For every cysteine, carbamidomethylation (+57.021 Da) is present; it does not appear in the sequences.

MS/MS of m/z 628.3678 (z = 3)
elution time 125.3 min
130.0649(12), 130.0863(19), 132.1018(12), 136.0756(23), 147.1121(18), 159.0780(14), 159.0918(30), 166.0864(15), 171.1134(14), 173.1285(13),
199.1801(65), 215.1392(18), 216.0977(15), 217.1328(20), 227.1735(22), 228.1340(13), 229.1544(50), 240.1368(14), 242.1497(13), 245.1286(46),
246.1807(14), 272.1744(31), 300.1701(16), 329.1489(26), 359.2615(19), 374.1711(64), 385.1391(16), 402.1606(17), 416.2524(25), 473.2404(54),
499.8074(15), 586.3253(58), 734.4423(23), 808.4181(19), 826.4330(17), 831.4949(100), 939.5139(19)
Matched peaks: 130.09 -> y1-NH3; 147.11 -> y1; 199.18 -> a2; 215.14 -> int(TL); 216.10 -> int(NT); 217.13 -> int(PF-CO); 227.17 -> b2; 228.13 -> int(LN); 229.15 -> y2-NH3; 245.13 -> int(PF); 246.18 -> y2; 359.26 -> y3; 374.17 -> int(PFE); 402.16 -> int(NTAD); 416.25 -> y7^2; 473.24 -> int(PFEV); 586.33 -> int(PFEVL); 734.44 -> y6; 808.42 -> b8-H2O; 826.43 -> b8; 831.49 -> y7; 939.51 -> b9
Leading candidate: LLNTADPTLIPFEVLVK (99%)
Modified residues: none | Formula: C89H147N19O25 | Error: +0.0 ppm | Intensity explained: 73% | Bonds covered: 8 of 16 | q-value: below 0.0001 | Stretches of unproven order: N3-T8, F12-V14

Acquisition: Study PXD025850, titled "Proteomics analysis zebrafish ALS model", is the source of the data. Origin (species): Danio rerio. The sample: material: whole larvae; time: 6 days post fertilization. The sample was digested using trypsin. The data come from Q Exactive.